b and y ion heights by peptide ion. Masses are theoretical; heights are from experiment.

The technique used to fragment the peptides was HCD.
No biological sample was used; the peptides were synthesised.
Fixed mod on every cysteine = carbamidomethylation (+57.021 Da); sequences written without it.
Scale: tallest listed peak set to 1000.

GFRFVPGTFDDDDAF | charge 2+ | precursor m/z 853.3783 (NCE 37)
166.086	360 "y1"
205.097	50 "b2"
237.123	130 "y2"
361.198	540 "b3"
431.732	30 "b8 2+"
508.267	580 "b4"
607.335	1000 "b5"
704.388	40 "b6"
761.409	110 "b7"
862.457	180 "b8"
1009.525	70 "b9"
1099.422	40 "y10"
1124.552	170 "b10"
1239.579	100 "b11"
1354.606	70 "b12"
1469.633	180 "b13"

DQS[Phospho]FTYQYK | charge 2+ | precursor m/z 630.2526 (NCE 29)
147.113	570 "y1"
244.093	820 "b2"
310.176	860 "y2"
411.091	160 "b3"
438.235	390 "y3"
572.739	290 "y8 2+"
601.298	830 "y4"
702.346	1000 "y5"
849.414	940 "y6"
1016.412	580 "y7"

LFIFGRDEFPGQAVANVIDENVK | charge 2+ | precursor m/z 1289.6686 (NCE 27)
246.181	150 "y2"
261.160	100 "b2"
360.224	330 "y3"
489.267	1000 "y4"
604.294	470 "y5"
717.378	290 "y6"
816.446	140 "y7"
849.462	250 "b7"
930.489	310 "y8"
931.483	330 "b17 2+"
978.504	370 "b8"
1001.526	570 "y9"
1029.516	120 "y19 2+"
1100.595	160 "y10"
1103.050	120 "y20 2+"
1125.573	960 "b9"
1159.592	100 "y21 2+"
1171.632	160 "y11"
1216.616	280 "b22 2+"
1407.706	240 "b12"
1453.765	520 "y14"
1478.743	130 "b13"
1577.811	190 "b14"
1600.833	200 "y15"
1762.891	110 "b16"
1861.960	170 "b17"
1975.044	160 "b18"

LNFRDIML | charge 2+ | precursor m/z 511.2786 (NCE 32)
132.102	520 "y1"
228.134	150 "b2"
263.142	200 "y2"
323.669	160 "b5 2+"
445.731	40 "b7 2+"
531.304	50 "b4"
646.331	920 "b5"
759.415	1000 "b6"
794.423	430 "y6"
890.455	630 "b7"
908.466	410 "y7"

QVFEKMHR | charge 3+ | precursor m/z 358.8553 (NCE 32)
156.593	81 "y2 2+"
175.119	849 "y1"
286.160	111 "y4 2+"
312.178	737 "y2"
350.682	71 "y5 2+"
424.216	182 "y6 2+"
443.218	1000 "y3"
571.313	677 "y4"
700.356	333 "y5"